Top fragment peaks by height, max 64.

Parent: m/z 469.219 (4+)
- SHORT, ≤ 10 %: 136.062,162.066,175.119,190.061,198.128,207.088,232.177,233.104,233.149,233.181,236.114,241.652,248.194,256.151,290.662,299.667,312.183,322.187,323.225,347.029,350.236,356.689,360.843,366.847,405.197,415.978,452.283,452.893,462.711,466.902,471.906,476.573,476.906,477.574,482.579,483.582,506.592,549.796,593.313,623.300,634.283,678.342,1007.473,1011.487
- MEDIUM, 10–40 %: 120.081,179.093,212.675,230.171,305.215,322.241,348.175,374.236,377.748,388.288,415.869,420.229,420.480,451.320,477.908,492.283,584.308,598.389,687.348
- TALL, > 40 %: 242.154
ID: (+304.21)-S(+79.97)HS(+79.97)DNDRFK(+304.21)
Confidence: high, 99%
Monoisotopic mass: 1872.8418 Da
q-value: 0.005
Protein: Serine/arginine-rich splicing factor 10 (Srsf10, Q9R0U0)
Protein positions: 158-166
Order taken from the database: S1-S3, N5-D6
Annotated peaks: immonium F 120.081, b_2-H3PO4++ 256.151, cleaved tag 305.215, y_3++ 377.748, y_1+ 451.320, y_5++ 492.283, y_6++ 549.796, y_7-H3PO4++ 584.308, y_2+ 598.389

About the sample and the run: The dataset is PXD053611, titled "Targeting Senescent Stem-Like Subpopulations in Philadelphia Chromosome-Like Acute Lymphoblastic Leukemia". Biological source: Mus musculus. Cells were lysed, digested, desalted and labelled with TMT16, then pooled. The pool was separated by high-pH HPLC into 40 fractions concatenated to 20. Phosphopeptides were enriched with TiO2 and analysed on a Q Exactive HF. Experimental condition: run type: fraction series; material: leukemia cells from xenograft; health: CRLF2-rearranged Ph-like B-cell acute lymphoblastic leukemia; treatment: ruxolitinib in vivo; extract: TiO2 phosphopeptide enrichment; mixed channels: ruxolitinib 0, 3, 7, 28, 56 days in two xenograft models; fraction: 7. Proteins were cut into peptides with trypsin. Tandem mass spectra were obtained on Q Exactive HF by means of HCD fragmentation.